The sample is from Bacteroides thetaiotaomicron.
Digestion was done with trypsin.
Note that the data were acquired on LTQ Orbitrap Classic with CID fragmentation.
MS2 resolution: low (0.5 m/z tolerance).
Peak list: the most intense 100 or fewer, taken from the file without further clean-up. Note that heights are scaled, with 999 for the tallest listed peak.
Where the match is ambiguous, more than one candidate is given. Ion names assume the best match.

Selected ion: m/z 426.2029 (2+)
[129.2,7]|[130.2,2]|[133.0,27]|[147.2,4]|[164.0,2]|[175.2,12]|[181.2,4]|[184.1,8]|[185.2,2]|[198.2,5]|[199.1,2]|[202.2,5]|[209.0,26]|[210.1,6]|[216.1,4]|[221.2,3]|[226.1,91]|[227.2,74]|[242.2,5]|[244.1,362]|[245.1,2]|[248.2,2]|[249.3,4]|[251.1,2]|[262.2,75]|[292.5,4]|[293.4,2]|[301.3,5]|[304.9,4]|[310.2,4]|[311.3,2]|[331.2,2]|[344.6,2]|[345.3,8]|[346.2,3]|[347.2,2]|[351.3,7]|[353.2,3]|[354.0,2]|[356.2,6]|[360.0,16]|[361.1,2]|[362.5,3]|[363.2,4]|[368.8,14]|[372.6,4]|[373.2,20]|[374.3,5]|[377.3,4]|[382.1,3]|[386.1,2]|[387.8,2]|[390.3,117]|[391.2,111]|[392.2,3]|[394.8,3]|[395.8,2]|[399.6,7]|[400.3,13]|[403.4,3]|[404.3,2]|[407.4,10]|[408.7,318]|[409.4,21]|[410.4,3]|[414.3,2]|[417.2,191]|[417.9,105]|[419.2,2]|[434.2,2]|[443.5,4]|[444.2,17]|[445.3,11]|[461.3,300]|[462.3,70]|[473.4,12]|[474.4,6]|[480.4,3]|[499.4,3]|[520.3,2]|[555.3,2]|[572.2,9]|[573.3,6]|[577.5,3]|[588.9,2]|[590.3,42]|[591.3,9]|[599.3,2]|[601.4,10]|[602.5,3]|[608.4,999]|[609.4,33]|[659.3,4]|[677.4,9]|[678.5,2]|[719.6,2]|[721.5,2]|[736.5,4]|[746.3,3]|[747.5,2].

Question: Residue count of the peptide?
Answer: A total of 7 residues.

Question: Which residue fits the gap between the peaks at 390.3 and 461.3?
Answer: Observed 71.0, residue mass 71.0, matched to alanine (A).

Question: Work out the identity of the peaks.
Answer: b2-18 = 226.1, b2 = 244.1, y2 = 262.2, b3-18 = 373.2, b3-18 iso1 = 374.3, y3 = 390.3, b3 = 391.2, b3 iso1 = 392.2, precursor-18(2+) = 417.2, y4 = 461.3, b4 = 462.3, b5 = 590.3, b5 iso1 = 591.3, y5 = 608.4, y5 iso1 = 609.4

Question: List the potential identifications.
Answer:
- DQFAQSR: high

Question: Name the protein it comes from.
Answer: DUF4890 domain-containing protein (K0H07_01870, A0AAW4Z2D2), residues 117 to 123; number of other genes with the same peptide: 6.